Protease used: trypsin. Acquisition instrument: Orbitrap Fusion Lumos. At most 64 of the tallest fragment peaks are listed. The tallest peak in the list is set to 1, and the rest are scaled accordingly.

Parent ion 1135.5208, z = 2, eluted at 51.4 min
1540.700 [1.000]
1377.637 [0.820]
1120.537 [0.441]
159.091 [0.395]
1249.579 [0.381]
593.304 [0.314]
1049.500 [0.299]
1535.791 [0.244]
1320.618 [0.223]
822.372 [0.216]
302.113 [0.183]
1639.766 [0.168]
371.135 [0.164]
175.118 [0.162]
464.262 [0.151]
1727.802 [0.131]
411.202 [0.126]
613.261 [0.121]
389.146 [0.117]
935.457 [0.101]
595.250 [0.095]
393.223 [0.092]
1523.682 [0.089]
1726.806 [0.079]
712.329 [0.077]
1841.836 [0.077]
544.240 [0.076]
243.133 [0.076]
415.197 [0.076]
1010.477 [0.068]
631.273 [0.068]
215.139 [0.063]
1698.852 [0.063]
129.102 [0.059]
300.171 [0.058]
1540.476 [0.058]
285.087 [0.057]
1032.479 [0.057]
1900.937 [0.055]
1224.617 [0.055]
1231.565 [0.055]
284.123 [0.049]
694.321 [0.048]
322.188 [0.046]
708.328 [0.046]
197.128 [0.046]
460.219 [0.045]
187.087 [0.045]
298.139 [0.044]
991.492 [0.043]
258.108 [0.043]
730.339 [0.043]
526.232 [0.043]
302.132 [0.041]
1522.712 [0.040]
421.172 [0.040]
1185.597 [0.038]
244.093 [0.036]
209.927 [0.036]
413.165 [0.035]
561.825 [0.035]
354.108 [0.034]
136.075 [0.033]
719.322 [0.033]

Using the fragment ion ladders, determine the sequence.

Neutral precursor mass: 2269.027 Da, from m/z 1135.5208 at charge 2+.

y series, C-terminal end first, starting from the mass of water plus a proton (19.018):
y1 175.118: +156.100 = R
y2 322.188: +147.070 = F
y3 393.223: +71.035 = A
y4 464.262: +71.039 = A
y5 593.304: +129.042 = E
y6 708.328: +115.024 = D
y7 822.372: +114.044 = N
y8 935.457: +113.085 = L/I
y9 1049.500: +114.043 = N
y10 1120.537: +71.037 = A
y11 1249.579: +129.042 = E
y12 1320.618: +71.039 = A
y13 1377.637: +57.019 = G
y14 1540.700: +163.063 = Y
y15 1639.766: +99.066 = V
y16 1726.806: +87.040 = S
y17 1841.836: +115.030 = D
Step from the last y ion to MH+: 428.20 = an open gap

b series from the N-terminal end, starting value H+ (1.007):
b2 243.133: +242.126 = a gap, perhaps E + L/I, or K + N
b4 544.240: +301.107 = a gap, perhaps D + W
b5 631.273: +87.033 = S
b6 730.339: +99.066 = V

Joining the ladders at b 243.133 and y 1841.836: 186.07 = W

The steps fix {242.126}WDSVYGAEANLNDEAAFR, where a mass stands for residues that they leave open. L stands for leucine or isoleucine, which have the same mass.

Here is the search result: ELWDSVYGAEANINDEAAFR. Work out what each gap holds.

242.126 = EL (calculated 242.127)
Peptide mass: 2269.029 Da (calculated).

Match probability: 99%
Marked peaks: 175.12 y1 | 322.19 y2 | 393.22 y3 | 464.26 y4 | 593.30 y5 | 708.33 y6 | 822.37 y7 | 935.46 y8 | 1049.50 y9 | 1120.54 y10 | 1249.58 y11 | 1320.62 y12 | 1377.64 y13 | 1540.70 y14 | 1639.77 y15 | 1726.81 y16 | 1841.84 y17 | 243.13 b2 | 544.24 b4 | 631.27 b5 | 730.34 b6 | 1032.48 y9-NH3 | 1231.57 y11-H2O | 1523.68 y14-NH3 | 411.20 b3-H2O | 526.23 b4-H2O | 613.26 b5-H2O | 712.33 b6-H2O | 215.14 a2 | 258.11 int(GAE) | 284.12 int(DSV-H2O) | 300.17 int(LW) | 302.11 int(WD) | 302.13 int(DSV) | 371.14 int(WDS-H2O) | 389.15 int(WDS) | 415.20 int(LWD) | 421.17 int(YGAE) | 136.08 Imm-Y | 159.09 Imm-W | 1727.80 y16 M+1